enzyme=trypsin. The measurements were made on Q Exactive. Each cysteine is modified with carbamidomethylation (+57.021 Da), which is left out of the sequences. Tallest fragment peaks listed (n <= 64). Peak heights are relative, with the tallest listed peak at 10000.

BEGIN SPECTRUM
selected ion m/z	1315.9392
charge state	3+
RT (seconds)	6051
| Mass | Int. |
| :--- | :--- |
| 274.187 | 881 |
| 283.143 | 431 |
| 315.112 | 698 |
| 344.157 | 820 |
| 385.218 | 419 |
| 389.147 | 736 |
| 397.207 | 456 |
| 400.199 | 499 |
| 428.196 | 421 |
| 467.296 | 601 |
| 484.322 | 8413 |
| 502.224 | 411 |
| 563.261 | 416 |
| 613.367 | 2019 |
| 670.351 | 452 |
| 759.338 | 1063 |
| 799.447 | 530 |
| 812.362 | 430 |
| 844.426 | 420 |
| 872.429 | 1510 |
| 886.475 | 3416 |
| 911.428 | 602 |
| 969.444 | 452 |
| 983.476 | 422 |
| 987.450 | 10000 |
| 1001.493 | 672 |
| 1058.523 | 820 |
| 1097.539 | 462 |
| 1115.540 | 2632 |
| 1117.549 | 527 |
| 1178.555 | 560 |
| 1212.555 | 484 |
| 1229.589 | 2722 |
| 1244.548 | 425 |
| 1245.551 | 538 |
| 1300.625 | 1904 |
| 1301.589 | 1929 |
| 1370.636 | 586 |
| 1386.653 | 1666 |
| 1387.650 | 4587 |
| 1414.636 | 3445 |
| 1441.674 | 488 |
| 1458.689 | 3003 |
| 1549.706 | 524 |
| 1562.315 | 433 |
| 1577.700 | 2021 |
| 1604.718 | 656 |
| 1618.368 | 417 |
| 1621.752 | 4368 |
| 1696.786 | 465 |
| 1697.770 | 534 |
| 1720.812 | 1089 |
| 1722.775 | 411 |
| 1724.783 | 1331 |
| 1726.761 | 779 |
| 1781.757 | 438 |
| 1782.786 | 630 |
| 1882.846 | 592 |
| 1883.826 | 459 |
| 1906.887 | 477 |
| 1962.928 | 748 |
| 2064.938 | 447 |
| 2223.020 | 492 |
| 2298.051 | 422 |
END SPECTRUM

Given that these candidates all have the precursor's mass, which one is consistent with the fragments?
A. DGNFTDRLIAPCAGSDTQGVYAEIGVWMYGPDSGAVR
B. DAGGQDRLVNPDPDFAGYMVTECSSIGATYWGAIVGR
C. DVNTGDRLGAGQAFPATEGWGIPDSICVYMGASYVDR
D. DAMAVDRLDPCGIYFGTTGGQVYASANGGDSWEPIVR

D: DAMAVDRLDPCGIYFGTTGGQVYASANGGDSWEPIVR. How many b and y ions does each candidate match? 2 for A, 0 for B, 1 for C and 24 for D.

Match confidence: 0.99
Identified fragments: [(987.450, "b9"), (484.322, "y4"), (1387.650, "y13"), (1621.752, "y15"), (1414.636, "b13"), (886.475, "y7"), (1458.689, "y14"), (1229.589, "y11"), (1115.540, "y10"), (1577.700, "b14"), (613.367, "y5"), (1300.625, "y12"), (1386.653, "a13"), (872.429, "b8"), (1724.783, "b15"), (1720.812, "y16"), (759.338, "b7"), (274.187, "y2"), (344.157, "internal TGGQ"), (1058.523, "y9"), (1962.928, "y19"), (389.147, "b4"), (315.112, "internal PCG"), (1001.493, "y8"), (1604.718, "y15-NH3"), (467.296, "y4-NH3"), (1882.846, "b17"), (1370.636, "y13-NH3"), (1245.551, "b11 isotope"), (799.447, "y6"), (1549.706, "a14"), (1441.674, "y14-NH3"), (1212.555, "y11-NH3"), (1906.887, "y36-H2O 2+"), (1696.786, "a15"), (1097.539, "y10-H2O"), (969.444, "b9-H2O"), (1244.548, "b11"), (983.476, "y8-H2O"), (428.196, "internal PCGI"), (844.426, "a8"), (385.218, "internal DRL")]